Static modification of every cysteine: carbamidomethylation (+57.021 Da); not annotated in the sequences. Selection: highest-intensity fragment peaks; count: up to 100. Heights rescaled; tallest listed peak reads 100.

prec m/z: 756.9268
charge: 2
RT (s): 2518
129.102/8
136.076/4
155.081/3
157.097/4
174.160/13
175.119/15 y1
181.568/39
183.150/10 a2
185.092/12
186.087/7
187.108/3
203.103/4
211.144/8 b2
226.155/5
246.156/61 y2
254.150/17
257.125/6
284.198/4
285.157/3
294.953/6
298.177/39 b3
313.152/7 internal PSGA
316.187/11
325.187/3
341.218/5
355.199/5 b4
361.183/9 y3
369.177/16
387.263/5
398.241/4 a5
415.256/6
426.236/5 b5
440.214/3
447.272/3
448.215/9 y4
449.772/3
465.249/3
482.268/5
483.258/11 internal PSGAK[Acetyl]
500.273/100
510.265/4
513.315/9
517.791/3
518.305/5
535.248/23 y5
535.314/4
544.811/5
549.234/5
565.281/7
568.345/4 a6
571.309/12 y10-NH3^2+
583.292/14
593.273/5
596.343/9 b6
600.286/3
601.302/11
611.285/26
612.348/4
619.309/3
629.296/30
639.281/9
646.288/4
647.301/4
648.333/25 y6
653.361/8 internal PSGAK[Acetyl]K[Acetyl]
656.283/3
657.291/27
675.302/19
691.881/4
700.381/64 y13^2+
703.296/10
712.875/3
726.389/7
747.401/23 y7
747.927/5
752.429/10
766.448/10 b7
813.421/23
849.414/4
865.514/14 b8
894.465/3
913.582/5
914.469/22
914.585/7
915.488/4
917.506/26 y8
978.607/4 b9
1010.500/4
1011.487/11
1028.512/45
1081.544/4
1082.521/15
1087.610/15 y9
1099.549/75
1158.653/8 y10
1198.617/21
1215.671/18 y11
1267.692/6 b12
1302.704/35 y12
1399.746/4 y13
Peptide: LPSGAK[Acetyl]K[Acetyl]VISSDAR
ID confidence: 0.90
Modifications: acetylation on K6 and acetylation on K7
Precursor mass error: +5.5 ppm
Matched intensity: 38%
Bond coverage: 13 of 13
Protein's organism: Saccharomyces cerevisiae
Observed mass: 1511.839 Da
Order not shown by the fragments: none

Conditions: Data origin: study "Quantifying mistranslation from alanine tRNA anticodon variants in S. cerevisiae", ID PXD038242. Taxon: Saccharomyces cerevisiae. Experimental condition: material: cells; medium: medium lacking leucine and uracil. Peptides were produced with trypsin as the protease. Instrument = Orbitrap Eclipse; fragmentation = HCD.